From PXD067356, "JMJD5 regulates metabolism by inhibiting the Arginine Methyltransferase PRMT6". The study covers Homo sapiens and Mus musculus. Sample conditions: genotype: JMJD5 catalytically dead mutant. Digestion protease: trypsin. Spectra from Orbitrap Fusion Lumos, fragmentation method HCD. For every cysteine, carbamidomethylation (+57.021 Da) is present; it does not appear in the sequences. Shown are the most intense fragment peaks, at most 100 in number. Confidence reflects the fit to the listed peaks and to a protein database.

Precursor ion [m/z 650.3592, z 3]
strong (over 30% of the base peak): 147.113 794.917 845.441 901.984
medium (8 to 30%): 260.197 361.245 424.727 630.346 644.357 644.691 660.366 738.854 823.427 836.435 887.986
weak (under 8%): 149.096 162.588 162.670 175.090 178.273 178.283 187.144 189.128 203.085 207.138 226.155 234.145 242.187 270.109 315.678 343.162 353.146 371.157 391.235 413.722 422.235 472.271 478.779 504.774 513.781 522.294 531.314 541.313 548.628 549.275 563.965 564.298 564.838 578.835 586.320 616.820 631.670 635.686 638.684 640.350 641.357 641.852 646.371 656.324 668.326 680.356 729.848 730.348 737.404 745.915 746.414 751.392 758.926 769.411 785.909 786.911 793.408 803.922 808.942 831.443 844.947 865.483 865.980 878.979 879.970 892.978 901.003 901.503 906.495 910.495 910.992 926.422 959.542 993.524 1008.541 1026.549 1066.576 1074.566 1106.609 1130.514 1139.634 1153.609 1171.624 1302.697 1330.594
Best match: MALRQSRLSLYPGDTIK (confidence 99%)
Modified residues: none | Elemental formula: C85H145N25O25S | Calculated mass: 1948.0564 Da | Precursor error: -0.3 ppm | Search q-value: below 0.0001 | Protein match: Tyrosine-protein phosphatase non-receptor type 13 (PTPN13, Q12923) | Position in protein: 494-510 | Organism: Homo sapiens | Neutral mass: 1948.056 Da | Residues whose order the peaks leave open: M1-A2, L3-R4, Q5-R7, P12-G13
Fragment ions: [(147.113, "y1"), (175.090, "a2"), (203.085, "b2"), (242.187, "y2-H2O"), (260.197, "y2"), (270.109, "internal PGD"), (315.678, "y6(2+)"), (361.245, "y3"), (371.157, "internal PGDT"), (413.722, "b7-NH3(2+)"), (422.235, "b7(2+)"), (472.271, "b4"), (478.779, "b8(2+)"), (513.781, "b9-NH3(2+)"), (522.294, "b9(2+)"), (578.835, "b10(2+)"), (630.346, "y6"), (644.357, "parent-H2O(3+)"), (644.691, "parent-NH3(3+)"), (660.366, "b11(2+)"), (737.404, "b13(2+)"), (785.909, "b14-H2O(2+)"), (793.408, "y7"), (794.917, "b14(2+)"), (808.942, "y14-NH3(2+)"), (836.435, "b15-H2O(2+)"), (845.441, "b15(2+)"), (865.483, "y15-NH3(2+)"), (865.980, "y15-NH3(2+) isotope"), (892.978, "b16-H2O(2+)"), (901.003, "y16-NH3(2+)"), (901.503, "y16-NH3(2+) isotope"), (901.984, "b16(2+)"), (906.495, "y8"), (993.524, "y9"), (1026.549, "b9-NH3"), (1106.609, "y10"), (1139.634, "b10-NH3"), (1302.697, "b11-NH3")]